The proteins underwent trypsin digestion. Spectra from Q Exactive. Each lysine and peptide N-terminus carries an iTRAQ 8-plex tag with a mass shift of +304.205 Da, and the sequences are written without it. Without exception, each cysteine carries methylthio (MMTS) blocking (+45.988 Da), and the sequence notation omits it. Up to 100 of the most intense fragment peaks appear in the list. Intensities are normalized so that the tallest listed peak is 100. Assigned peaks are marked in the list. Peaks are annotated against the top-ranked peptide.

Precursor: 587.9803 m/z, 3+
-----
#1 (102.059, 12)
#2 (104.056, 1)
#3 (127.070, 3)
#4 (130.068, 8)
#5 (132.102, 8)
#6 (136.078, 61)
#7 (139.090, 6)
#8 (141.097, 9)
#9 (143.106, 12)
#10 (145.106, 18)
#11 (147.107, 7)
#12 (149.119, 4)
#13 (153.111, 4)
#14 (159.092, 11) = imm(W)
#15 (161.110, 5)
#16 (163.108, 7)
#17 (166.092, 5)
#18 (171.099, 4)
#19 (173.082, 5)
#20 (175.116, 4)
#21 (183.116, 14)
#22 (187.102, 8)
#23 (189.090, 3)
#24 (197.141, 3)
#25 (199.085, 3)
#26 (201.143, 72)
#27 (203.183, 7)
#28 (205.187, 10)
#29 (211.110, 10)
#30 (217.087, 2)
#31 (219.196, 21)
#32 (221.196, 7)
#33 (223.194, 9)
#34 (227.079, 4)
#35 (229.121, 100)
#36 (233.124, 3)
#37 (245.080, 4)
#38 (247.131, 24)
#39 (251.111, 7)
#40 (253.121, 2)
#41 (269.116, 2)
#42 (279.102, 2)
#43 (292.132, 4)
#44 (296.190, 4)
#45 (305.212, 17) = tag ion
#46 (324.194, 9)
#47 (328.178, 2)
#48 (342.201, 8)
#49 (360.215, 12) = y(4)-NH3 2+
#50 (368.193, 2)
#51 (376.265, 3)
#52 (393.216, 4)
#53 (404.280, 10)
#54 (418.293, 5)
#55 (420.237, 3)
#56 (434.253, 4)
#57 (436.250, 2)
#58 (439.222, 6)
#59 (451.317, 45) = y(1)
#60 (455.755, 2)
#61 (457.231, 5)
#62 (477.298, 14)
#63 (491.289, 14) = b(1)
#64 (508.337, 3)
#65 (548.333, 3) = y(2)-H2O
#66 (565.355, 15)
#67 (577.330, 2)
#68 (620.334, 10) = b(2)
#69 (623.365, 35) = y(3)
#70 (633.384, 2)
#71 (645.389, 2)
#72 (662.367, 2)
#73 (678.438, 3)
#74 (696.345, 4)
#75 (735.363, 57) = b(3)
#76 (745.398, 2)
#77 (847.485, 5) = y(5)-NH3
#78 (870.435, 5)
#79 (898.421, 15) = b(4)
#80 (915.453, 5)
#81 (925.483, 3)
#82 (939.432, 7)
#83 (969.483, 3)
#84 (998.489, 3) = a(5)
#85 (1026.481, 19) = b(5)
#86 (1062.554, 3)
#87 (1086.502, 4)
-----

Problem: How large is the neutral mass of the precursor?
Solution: (m/z − 1.00728) × 3 = 1760.919 Da.

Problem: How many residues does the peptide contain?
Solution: 9 residues long.

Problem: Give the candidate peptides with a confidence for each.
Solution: WEDYQLGDK (99%)

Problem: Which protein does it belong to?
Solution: Nucleoporin autopeptidase (Lalb_Chr06g0168571, A0A6A5N9P4, Lupinus albus), residues 391 to 399 (shared; other genes: 3).

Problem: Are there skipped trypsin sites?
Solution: No.

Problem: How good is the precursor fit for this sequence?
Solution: The calculated value is m/z 587.9804, and the resulting error is -0.2 ppm.

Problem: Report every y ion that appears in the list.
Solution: y1 and y3.